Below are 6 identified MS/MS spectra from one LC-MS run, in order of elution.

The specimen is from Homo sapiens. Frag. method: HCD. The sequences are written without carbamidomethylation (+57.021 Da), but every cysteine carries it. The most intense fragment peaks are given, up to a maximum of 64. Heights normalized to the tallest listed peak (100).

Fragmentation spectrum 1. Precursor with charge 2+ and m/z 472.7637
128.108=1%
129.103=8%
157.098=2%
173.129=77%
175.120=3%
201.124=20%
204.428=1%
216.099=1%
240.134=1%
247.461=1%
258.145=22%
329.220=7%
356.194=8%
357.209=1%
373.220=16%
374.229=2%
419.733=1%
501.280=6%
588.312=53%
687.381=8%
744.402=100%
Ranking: {"SLGVSQPTR": 0.99}
Formula: C39H69N13O14; Cleavages seen: 6 of 8; Protein match: Branched-chain-amino-acid aminotransferase, mitochondrial (BCAT2, O15382); Position in protein: 179-187; Precursor neutral mass: 943.513 Da
Peak identities:
y1: 175.120
y3: 373.220
y4: 501.280
y5: 588.312
y6: 687.381
y7: 744.402
b2: 201.124
b3: 258.145
y3-NH3: 356.194
b3-H2O: 240.134
a2: 173.129
int(GV-CO): 129.103
int(GV): 157.098
int(SQ): 216.099

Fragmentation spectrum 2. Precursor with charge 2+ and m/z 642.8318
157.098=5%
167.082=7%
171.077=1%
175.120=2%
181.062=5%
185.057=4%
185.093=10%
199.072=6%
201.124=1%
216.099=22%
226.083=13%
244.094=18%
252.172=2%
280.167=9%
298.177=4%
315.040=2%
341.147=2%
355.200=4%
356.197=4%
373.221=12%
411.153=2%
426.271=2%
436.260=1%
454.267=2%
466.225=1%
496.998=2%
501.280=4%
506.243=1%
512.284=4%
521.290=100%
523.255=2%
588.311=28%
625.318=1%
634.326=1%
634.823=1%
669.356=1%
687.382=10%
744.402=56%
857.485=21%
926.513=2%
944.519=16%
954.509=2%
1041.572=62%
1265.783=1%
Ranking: {"NEPSLGVSQPTR": 0.99}
Formula: C53H89N17O20; Cleavages seen: 9 of 11; Protein match: Branched-chain-amino-acid aminotransferase, mitochondrial (BCAT2, O15382); Position in protein: 176-187; Precursor neutral mass: 1283.649 Da
Peak identities:
y1: 175.120
y3: 373.221
y4: 501.280
y5: 588.311
y6: 687.382
y7: 744.402
y8: 857.485
y9: 944.519
y10: 1041.572
y10²⁺: 521.290
b2: 244.094
b3: 341.147
y3-NH3: 356.197
y9-H2O: 926.513
y10-H2O²⁺: 512.284
b2-H2O: 226.083
b4-NH3: 411.153
b5-H2O: 523.255
a2: 216.099
p-NH3²⁺: 634.326
int(GV): 157.098
int(PS-H2O): 167.082
int(PS): 185.093
int(SL): 201.124
int(PSL-H2O): 280.167
int(PSL): 298.177
int(PSLG): 355.200
int(PSLGV): 454.267
p-NH3²⁺ iso1: 634.823

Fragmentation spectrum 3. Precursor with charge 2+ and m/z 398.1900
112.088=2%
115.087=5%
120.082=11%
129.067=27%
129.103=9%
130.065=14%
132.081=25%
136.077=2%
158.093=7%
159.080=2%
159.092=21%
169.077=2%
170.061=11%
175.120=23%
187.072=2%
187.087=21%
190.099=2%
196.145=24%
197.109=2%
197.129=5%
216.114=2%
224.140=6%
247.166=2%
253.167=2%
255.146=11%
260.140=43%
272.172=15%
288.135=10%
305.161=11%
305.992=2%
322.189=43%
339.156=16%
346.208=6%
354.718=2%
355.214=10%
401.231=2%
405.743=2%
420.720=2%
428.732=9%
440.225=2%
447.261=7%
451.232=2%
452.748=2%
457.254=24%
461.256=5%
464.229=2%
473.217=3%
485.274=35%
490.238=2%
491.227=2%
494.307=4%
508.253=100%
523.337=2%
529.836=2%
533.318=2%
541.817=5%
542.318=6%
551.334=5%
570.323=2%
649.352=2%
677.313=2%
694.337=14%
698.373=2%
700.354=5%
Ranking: {"TWGEFR": 0.90}
Formula: C37H50N10O10; Cleavages seen: 5 of 5; Protein match: Branched-chain-amino-acid aminotransferase, mitochondrial (BCAT2, O15382); Position in protein: 307-312; Precursor neutral mass: 794.365 Da
Peak identities:
y1: 175.120
y2: 322.189
y3: 451.232
y4: 508.253
y5: 694.337
b2: 288.135
y1-NH3: 158.093
y2-NH3: 305.161
y4-H2O: 490.238
y4-NH3: 491.227
y5-NH3: 677.313
y5-NH3²⁺: 339.156
a2: 260.140
int(GE): 187.072
immonium R-NH3: 112.088
immonium F: 120.082
immonium W: 159.092

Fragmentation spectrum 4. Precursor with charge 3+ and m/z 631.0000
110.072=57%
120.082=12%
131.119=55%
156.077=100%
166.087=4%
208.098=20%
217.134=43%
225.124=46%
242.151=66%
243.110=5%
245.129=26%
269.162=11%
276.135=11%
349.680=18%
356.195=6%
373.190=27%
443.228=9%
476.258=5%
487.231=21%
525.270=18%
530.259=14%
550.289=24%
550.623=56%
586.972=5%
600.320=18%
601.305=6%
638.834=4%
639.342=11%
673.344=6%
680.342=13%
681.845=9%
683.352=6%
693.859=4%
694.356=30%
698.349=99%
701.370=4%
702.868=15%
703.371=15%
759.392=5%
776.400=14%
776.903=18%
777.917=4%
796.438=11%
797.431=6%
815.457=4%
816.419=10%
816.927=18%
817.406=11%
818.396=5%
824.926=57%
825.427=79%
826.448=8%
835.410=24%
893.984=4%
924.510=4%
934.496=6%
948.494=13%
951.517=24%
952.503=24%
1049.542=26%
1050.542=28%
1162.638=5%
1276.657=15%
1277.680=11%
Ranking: {"IQPFQNLTLHPASSSLH selected as M+1": 0.90}
Formula: C85H132N24O25; Cleavages seen: 13 of 16; Protein match: Branched-chain-amino-acid aminotransferase, mitochondrial (BCAT2, O15382); Position in protein: 80-96; Precursor neutral mass: 1889.978 Da (M+1 peak)
Peak identities:
y1: 156.077
y2: 269.162
y3: 356.195
y4: 443.228
y5: 530.259
y7: 698.349
y7²⁺: 349.680
y8: 835.410
y9: 948.494
y10: 1049.542
y10²⁺: 525.270
y12²⁺: 638.834
y13²⁺: 702.868
y14²⁺: 776.400
y15²⁺: 824.926
y15³⁺: 550.289
b2: 242.151
y7-H2O: 680.342
y8-H2O: 817.406
y13-H2O²⁺: 693.859
y13-NH3²⁺: 694.356
y15-NH3²⁺: 816.419
b2-NH3: 225.124
b14-NH3²⁺: 759.392
int(PF-CO): 217.134
int(QN): 243.110
int(PF): 245.129
int(FQ): 276.135
int(QPF): 373.190
int(PFQN): 487.231
int(PFQNL): 600.320
int(PFQNLT): 701.370
immonium H: 110.072
immonium F: 120.082
y15³⁺ iso1: 550.623
y12²⁺ iso1: 639.342
y13²⁺ iso1: 703.371
y14²⁺ iso1: 776.903
y15-NH3²⁺ iso1: 816.927
y15²⁺ iso1: 825.427
y10 iso1: 1050.542

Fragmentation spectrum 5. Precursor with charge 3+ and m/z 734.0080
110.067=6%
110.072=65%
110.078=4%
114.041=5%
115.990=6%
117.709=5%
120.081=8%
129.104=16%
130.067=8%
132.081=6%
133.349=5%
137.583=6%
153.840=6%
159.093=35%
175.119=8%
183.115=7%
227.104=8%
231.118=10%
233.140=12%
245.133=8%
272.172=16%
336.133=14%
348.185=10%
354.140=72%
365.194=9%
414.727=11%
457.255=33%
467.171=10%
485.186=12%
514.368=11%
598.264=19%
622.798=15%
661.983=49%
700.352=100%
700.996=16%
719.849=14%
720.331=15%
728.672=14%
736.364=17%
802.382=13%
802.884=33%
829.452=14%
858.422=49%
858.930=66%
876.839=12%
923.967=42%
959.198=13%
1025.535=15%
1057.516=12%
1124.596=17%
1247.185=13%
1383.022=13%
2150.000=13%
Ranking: {"TDHMLMVEWNDKGWGQPR": 0.99}
Formula: C96H142N28O28S2; Cleavages seen: 11 of 17; Protein match: Branched-chain-amino-acid aminotransferase, mitochondrial (BCAT2, O15382); Position in protein: 62-79; Precursor neutral mass: 2199.002 Da
Peak identities:
y1: 175.119
y2: 272.172
y4: 457.255
y6: 700.352
y7²⁺: 414.727
y9: 1057.516
y12²⁺: 736.364
y14²⁺: 858.422
y16³⁺: 661.983
b3: 354.140
b4: 485.186
b5: 598.264
b3-H2O: 336.133
b4-H2O: 467.171
int(MV): 231.118
int(ML): 245.133
immonium H: 110.072
immonium W: 159.093
y14²⁺ iso1: 858.930

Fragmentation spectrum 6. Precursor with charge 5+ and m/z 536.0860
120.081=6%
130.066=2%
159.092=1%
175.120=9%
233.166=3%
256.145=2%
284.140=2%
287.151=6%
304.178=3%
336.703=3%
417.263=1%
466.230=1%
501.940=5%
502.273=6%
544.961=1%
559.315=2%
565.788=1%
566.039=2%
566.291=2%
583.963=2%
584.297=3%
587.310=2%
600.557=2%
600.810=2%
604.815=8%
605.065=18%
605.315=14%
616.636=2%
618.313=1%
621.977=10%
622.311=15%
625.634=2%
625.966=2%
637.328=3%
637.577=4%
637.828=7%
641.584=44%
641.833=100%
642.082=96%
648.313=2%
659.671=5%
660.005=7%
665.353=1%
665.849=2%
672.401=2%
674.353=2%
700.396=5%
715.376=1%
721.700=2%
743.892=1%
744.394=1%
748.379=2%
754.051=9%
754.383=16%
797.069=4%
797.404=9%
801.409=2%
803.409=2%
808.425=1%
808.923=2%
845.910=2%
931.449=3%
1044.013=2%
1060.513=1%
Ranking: {"LFRPWLNMDRMLRSAMRLCLP": 0.90}
Formula: C118H194N36O27S4; Cleavages seen: 8 of 20; Protein match: Branched-chain-amino-acid aminotransferase, mitochondrial (BCAT2, O15382); Position in protein: 117-137; Precursor neutral mass: 2675.394 Da
Peak identities:
y4: 502.273
y11²⁺: 674.353
y12³⁺: 501.940
y14³⁺: 583.963
y15³⁺: 621.977
y16³⁺: 659.671
y17³⁺: 721.700
y18³⁺: 754.051
b3: 417.263
b5: 700.396
b10²⁺: 665.353
y11-NH3²⁺: 665.849
y12-NH3²⁺: 743.892
y13-NH3²⁺: 801.409
a2: 233.166
a5: 672.401
immonium F: 120.081
immonium W: 159.092
y14³⁺ iso1: 584.297
y15³⁺ iso1: 622.311
y16³⁺ iso1: 660.005
y12-NH3²⁺ iso1: 744.394
y18³⁺ iso1: 754.383